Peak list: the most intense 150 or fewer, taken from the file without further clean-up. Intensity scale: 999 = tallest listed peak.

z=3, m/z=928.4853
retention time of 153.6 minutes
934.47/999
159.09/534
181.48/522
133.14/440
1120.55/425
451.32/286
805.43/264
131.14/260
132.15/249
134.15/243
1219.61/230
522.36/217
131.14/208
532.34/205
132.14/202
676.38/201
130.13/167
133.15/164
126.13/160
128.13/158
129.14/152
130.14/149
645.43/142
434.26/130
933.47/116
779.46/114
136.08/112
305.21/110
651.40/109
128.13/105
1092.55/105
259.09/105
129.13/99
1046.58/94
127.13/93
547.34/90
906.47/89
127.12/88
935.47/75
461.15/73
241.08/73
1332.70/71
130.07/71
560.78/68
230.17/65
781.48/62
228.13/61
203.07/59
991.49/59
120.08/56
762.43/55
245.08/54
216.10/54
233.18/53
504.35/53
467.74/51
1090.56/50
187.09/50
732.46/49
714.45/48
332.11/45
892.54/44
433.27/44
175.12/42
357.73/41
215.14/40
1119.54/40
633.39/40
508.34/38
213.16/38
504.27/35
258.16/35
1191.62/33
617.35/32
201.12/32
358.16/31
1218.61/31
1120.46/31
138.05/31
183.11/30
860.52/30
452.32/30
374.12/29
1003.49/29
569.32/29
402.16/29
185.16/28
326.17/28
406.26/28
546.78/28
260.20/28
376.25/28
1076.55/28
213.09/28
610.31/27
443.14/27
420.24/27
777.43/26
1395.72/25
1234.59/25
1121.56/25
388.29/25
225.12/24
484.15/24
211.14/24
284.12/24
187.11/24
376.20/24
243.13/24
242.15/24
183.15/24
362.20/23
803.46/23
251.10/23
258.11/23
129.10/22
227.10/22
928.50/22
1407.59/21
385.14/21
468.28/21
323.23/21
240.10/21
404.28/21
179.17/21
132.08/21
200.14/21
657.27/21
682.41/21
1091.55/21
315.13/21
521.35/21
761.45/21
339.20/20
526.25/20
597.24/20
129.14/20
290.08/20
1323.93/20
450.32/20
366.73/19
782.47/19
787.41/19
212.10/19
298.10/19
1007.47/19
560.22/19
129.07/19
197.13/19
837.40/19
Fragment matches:
451.32: y1
522.36: y2
651.40: y3
779.46: y4
892.54: y5
434.26: b1
547.34: b2
676.38: b3
805.43: b4
934.47: b5
1120.55: b6
1219.61: b7
1332.70: b8
504.35: y2-H2O
633.39: y3-H2O
761.45: y4-H2O
762.43: y4-NH3
787.41: b4-H2O
406.26: a1
777.43: a4
906.47: a5
1092.55: a6
1191.62: a7
185.16: VI-CO internal
187.11: VS internal
203.07: SD internal
213.16: VI internal
215.14: LE-CO internal
225.12: LE-H2O internal
240.10: QE-H2O internal
241.08: EE-H2O internal
242.15: IQ internal
243.13: LE internal
245.08: DE internal
258.11: QE internal
259.09: EE internal
332.11: SDE internal
374.12: DEE internal
461.15: SDEE internal
159.09: imm(W)
305.21: tag ion
126.13: reporter ion
127.12: reporter ion
127.13: reporter ion
128.13: reporter ion
128.13: reporter ion
129.13: reporter ion
129.14: reporter ion
129.14: reporter ion
130.13: reporter ion
130.14: reporter ion
131.14: reporter ion
131.14: reporter ion
132.14: reporter ion
132.15: reporter ion
133.14: reporter ion
133.15: reporter ion
134.15: reporter ion
452.32: y1 isotope
935.47: b5 isotope
1121.56: b6 isotope
Proposed peptides: {"(+304.21)-ELEEEWVIVSDEEIQEAK(+304.21)": "99%"}
Modified residues: a TMTpro tag on the N-terminus and a TMTpro tag on K18
Mass error: -2.5 ppm
Intensity explained: 68%
Bond coverage: 13 of 17
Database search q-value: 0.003
Protein match: Ankyrin-2 (Ank2, Q8C8R3)
Residues: 1553-1570
Neutral mass: 2782.434 Da

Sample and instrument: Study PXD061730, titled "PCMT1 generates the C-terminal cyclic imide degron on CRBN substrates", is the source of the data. Organisms in this study: Homo sapiens and Mus musculus. The sample: run type: fraction series; material: hippocampus; tmt channels: wild type and Crbn knockout mice (4 each); fraction: 7. Cleavage enzyme: trypsin. Instrument: Orbitrap Eclipse (fragmentation by HCD).